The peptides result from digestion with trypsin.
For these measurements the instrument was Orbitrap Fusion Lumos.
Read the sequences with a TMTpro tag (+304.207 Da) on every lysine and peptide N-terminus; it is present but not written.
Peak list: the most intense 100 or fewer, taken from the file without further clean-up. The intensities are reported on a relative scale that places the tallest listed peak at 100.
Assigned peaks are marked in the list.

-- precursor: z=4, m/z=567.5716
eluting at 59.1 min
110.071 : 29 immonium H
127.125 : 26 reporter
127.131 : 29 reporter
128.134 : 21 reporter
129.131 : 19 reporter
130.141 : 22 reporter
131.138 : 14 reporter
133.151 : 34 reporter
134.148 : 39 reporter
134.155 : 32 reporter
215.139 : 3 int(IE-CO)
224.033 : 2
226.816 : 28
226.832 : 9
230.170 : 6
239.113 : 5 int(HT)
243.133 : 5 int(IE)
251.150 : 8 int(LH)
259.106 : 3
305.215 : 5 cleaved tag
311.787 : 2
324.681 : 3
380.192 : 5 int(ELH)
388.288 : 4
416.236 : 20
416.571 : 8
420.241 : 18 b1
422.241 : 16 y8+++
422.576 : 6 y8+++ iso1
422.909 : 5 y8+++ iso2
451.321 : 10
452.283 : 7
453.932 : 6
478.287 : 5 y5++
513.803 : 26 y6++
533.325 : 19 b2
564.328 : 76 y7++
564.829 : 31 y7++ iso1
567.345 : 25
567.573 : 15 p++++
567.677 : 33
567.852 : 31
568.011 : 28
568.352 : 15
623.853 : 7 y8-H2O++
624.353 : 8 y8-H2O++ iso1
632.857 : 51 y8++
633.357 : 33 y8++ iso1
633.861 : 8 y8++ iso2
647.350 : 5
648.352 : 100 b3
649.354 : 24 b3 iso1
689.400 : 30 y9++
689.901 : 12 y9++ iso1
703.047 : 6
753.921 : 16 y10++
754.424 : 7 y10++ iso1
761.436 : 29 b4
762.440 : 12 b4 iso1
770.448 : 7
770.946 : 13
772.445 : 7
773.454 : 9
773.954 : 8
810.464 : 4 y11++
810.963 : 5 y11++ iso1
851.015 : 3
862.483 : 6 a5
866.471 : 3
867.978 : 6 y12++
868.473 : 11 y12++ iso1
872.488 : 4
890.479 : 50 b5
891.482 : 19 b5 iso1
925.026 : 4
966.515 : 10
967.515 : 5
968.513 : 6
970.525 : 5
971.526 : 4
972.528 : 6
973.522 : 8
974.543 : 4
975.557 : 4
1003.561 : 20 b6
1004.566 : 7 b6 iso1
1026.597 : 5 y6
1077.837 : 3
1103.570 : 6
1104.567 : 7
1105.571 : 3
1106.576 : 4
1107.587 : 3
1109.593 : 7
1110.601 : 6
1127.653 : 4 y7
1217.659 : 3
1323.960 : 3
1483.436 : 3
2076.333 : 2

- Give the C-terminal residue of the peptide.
  Residue: arginine (R).

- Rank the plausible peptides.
  DIDIELHTAGQYKR
Estimated confidence: 99%
Also possible: none found

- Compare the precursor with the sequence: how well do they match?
  The calculated m/z equals 567.5714; accordingly, the error equals +0.3 ppm.

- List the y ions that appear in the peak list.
  y5, y6, y7, y8, y9, y10, y11 and y12.